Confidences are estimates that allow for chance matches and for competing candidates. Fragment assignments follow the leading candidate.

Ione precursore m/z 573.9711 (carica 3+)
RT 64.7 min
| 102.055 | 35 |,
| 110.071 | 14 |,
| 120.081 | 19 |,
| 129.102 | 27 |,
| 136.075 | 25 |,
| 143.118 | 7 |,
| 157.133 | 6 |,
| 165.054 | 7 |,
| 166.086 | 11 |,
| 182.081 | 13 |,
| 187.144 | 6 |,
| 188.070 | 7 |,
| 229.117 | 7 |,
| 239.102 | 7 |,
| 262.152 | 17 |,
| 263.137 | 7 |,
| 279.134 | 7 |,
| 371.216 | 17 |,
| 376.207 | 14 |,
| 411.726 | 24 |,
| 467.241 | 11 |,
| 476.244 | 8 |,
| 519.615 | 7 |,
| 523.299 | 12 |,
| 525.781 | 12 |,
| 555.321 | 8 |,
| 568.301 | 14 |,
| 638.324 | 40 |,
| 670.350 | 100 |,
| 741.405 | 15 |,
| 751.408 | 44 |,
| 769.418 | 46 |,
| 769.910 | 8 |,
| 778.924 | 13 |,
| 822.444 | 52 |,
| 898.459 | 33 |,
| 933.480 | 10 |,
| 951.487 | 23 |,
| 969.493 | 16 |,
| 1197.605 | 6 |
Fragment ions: {"y1 +Y": 182.081, "y2 +G": 239.102, "y4 +RK": 523.299, "y4 2+": 262.152, "y5 +D": 638.324, "y6 +L": 751.408, "y6 2+": 376.207, "y7 +A": 822.444, "y7 2+": 411.726, "y8 +E": 951.487, "y8 2+": 476.244, "y9 2+ +V": 525.781, "b5": 555.321, "b6 +D": 670.350, "b7 +V": 769.418, "b8 +E": 898.459, "b9 +A": 969.493, "b11 +LD": 1197.605, "b13 2+ +RK": 741.405, "b14 2+ +G": 769.910, "y8-H2O": 933.480, "y8-H2O 2+": 467.241, "a2": 143.118, "prec-NH3 3+": 568.301, "int(VE)": 229.117, "imm. E": 102.055, "imm. Y": 136.075}
Putative peptide: GLRVEDVEALDRKGY, 99%
Molecular formula: C74H122N22O25
Monoisotopic mass: 1718.8951 Da
Precursor error: -2.1 ppm
Explained intensity: 80%
Backbone bonds with an ion: 9 of 14
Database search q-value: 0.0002
Species: Homo sapiens
Observed mass: 1718.891 Da

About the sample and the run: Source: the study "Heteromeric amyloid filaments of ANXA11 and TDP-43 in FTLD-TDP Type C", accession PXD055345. Taxonomy: Homo sapiens. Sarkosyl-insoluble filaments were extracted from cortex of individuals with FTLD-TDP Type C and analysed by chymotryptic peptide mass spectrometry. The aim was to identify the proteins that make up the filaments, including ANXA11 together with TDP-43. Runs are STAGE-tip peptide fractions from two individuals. Digestion was done with chymotrypsin. Fragment spectra were generated by HCD and measured on Q Exactive Plus.